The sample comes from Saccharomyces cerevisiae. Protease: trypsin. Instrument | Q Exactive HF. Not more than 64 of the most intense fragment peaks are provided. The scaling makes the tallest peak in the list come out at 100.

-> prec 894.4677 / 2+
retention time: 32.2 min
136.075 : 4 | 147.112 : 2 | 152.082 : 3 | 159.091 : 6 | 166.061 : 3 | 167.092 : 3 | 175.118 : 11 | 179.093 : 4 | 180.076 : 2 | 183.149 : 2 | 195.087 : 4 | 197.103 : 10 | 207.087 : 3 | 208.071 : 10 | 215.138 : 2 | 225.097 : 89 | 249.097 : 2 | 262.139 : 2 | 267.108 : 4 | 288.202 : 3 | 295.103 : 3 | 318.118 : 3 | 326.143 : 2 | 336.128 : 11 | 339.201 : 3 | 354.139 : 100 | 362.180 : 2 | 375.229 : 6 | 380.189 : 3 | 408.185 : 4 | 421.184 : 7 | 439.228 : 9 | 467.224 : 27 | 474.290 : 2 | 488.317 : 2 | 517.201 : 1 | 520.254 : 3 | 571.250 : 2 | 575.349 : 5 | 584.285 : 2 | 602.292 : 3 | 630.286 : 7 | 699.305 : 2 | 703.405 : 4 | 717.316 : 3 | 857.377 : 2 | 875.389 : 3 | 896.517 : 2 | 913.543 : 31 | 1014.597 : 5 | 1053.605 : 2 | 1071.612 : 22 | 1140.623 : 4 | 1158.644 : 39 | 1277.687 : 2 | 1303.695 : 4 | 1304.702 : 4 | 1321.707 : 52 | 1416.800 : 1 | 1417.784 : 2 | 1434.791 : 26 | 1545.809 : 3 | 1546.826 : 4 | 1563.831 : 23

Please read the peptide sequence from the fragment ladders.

Precursor m/z 894.4677 at 2+ works out to 1786.921 Da neutral mass.

y ladder, starting at 19.018 for water plus a proton, read from the C-terminus:
y1 175.118: +156.100 = R
y2 288.202: +113.084 = L/I
y3 375.229: +87.027 = S
y4 488.317: +113.088 = L/I
y5 575.349: +87.032 = S
y6 703.405: +128.056 = Q
y8 913.543: +210.138 = a gap that could be L/I + P
y9 1014.597: +101.054 = T
y10 1071.612: +57.015 = G
y11 1158.644: +87.032 = S
y12 1321.707: +163.063 = Y
y13 1434.791: +113.084 = L/I
y14 1563.831: +129.040 = E
Intact peptide (MH+) less the final y ion: 224.10 = a gap that could be H + S

b fragments, read from the N-terminus, starting with one proton (1.007):
b2 225.097: +224.090 = a gap that could be H + S
b3 354.139: +129.042 = E
b4 467.224: +113.085 = L/I
b5 630.286: +163.062 = Y
b6 717.316: +87.030 = S
b8 875.389: +158.073 = a gap that could be A + S, or G + T

Combined: {224.090}ELYSGT{210.138}QSLSLR. These steps give only the mass of each gap. L = Leu or Ile.

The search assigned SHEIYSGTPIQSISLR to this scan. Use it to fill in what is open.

224.090 Da is SH, whose residues add up to 224.091.
210.138 Da is PI, whose residues add up to 210.137.
Its calculated mass is 1786.921 Da, and the precursor gives 1786.921.

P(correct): 0.99
Peak annotations:
  136.08 imm. Y
  175.12 y1
  197.10 a2
  207.09 b2-H2O
  225.10 b2
  249.10 int HE-H2O
  267.11 int HE
  288.20 y2
  326.14 a3
  336.13 b3-H2O
  339.20 int PIQ
  354.14 b3
  362.18 int HEI-H2O
  375.23 y3
  380.19 int HEI
  439.23 a4
  467.22 b4
  488.32 y4
  575.35 y5
  602.29 a5
  630.29 b5
  699.31 b6-H2O
  703.41 y6
  717.32 b6
  857.38 b8-H2O
  875.39 b8
  896.52 y8-NH3
  913.54 y8
  1014.60 y9
  1053.61 y10-H2O
  1071.61 y10
  1140.62 y11-H2O
  1158.64 y11
  1303.70 y12-H2O
  1304.70 y12-H2O iso1
  1321.71 y12
  1434.79 y13
  1545.81 y14-H2O
  1546.83 y14-H2O iso1
  1563.83 y14